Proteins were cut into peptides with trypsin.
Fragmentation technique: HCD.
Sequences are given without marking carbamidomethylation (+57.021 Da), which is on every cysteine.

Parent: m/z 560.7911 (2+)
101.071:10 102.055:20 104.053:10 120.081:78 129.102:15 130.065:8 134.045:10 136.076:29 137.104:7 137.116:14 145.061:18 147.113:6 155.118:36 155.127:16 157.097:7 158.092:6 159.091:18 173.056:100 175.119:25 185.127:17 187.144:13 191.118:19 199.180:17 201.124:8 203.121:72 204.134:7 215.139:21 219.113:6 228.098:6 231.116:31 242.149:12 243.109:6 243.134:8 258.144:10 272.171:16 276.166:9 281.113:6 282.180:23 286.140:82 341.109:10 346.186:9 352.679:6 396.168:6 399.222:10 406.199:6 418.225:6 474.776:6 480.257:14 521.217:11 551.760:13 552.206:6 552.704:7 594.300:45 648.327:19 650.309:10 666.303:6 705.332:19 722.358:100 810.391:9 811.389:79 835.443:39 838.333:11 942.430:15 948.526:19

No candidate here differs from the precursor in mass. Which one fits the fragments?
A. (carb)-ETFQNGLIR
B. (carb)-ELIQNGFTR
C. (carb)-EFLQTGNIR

Candidate B, (carb)-ELIQNGFTR. The number of matched b and y ions is 4 for A, 11 for B and 4 for C.

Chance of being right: 99%
Fragment ions: 173.06 [b1] | 722.36 [y6] | 286.14 [b2] | 120.08 [Imm-F] | 594.30 [y5] | 835.44 [y7] | 175.12 [y1] | 102.06 [Imm-E] | 705.33 [y6-NH3] | 948.53 [y8] | 145.06 [a1] | 480.26 [y4] | 242.15 [internal IQ] | 399.22 [b3] | 101.07 [Imm-Q] | 258.14 [a2] | 276.17 [y2] | 352.68 [y6-H2O++] | 243.11 [internal QN] | 418.23 [y7++] | 158.09 [y1-NH3]